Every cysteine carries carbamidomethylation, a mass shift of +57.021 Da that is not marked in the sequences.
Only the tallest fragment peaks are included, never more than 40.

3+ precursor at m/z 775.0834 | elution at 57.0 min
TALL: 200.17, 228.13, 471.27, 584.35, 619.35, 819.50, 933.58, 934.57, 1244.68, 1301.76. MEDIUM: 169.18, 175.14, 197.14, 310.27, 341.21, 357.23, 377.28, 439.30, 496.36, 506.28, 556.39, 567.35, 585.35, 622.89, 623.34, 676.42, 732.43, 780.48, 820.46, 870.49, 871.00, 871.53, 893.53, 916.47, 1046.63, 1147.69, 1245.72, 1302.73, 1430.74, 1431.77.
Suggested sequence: NLENIPVIEGPTINSLIEAMR
Probability correct: 99%
Other candidates: none
Modified residues: none
Precursor mass error: +1.3 ppm
Intensity explained: 88%
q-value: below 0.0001
Source protein: Radical SAM domain protein (Nmar_0336, A9A448)
Species: Nitrosopumilus maritimus
Measured neutral mass: 2322.228 Da
Residues whose order the peaks leave open: N1-L2, A19-M20
Assigned peaks: y1 (175.14), a2 (200.17), b2 (228.13), y5^2 (310.27), b6^2 (341.21), b3 (357.23), y3 (377.28), b4 (471.27), y4 (506.28), a5 (556.39), b5-NH3 (567.35), b5 (584.35), b5 13C (585.35), y5 (619.35), y11^2 (622.89), y6 (732.43), b7 (780.48), y7 (819.50), y7 13C (820.46), y16^2 (870.49), b8 (893.53), y8-NH3 (916.47), y8 (933.58), y8 13C (934.57), y9 (1046.63), y10 (1147.69), y11 (1244.68), y11 13C (1245.72), y12 (1301.76), y12 13C (1302.73), y13 (1430.74), y13 13C (1431.77)

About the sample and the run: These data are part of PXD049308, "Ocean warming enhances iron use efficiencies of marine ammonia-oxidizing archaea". Sample: Nitrosopumilus maritimus SCM1. Experimental condition: strain: SCM1; material: whole cells; medium: trace metal clean medium with 1 mM ammonia. The digestion used trypsin. Measurements were performed with Orbitrap Fusion as the instrument. Expect fragment mass errors of up to 0.5 m/z.